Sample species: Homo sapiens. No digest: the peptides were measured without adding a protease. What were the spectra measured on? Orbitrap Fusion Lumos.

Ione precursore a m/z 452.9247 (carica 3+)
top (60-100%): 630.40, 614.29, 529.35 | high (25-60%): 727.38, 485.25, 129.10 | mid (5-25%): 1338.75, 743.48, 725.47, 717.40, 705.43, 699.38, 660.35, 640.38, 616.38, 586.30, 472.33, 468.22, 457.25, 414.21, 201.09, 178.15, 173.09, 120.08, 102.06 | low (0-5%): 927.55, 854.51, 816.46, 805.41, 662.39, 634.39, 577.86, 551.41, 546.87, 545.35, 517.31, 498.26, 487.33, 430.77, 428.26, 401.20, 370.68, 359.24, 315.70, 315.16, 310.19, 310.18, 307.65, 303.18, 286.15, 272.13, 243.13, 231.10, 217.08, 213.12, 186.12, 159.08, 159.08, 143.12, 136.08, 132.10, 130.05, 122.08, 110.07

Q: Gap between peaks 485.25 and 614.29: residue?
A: Difference 129.04, in line with glutamate (E) (residue mass 129.04).

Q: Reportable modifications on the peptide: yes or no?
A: No, none.

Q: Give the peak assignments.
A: 359.24 y3 +RLA, 472.33 y4 +L, 529.35 y5 +G, 630.40 y6 +T, 315.70 y6++, 743.48 y7 +L, 286.15 b2 +RE, 414.21 b3 +Q, 485.25 b4 +A, 614.29 b5 +E, 307.65 b5++, 727.38 b6 +L, 725.47 y7-H2O, 854.51 y8-H2O, 468.22 b4-NH3, 457.25 a4, 586.30 a5, 699.38 a6, 159.08 TG internal, 243.13 EL internal, 401.20 ELTG internal, 428.26 TGLR internal, 102.06 E immonium

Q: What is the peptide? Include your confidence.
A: REQAELTGLRLA
Confidence: almost certain, 99%
Apparently also in the isolation window: AEAFGKIVA, 2+, precursor 453.26. Ions: 201.09 b2, 272.13 b3, 487.33 y5, 634.39 y6, 705.43 y7, 717.40 b7, 816.46 b8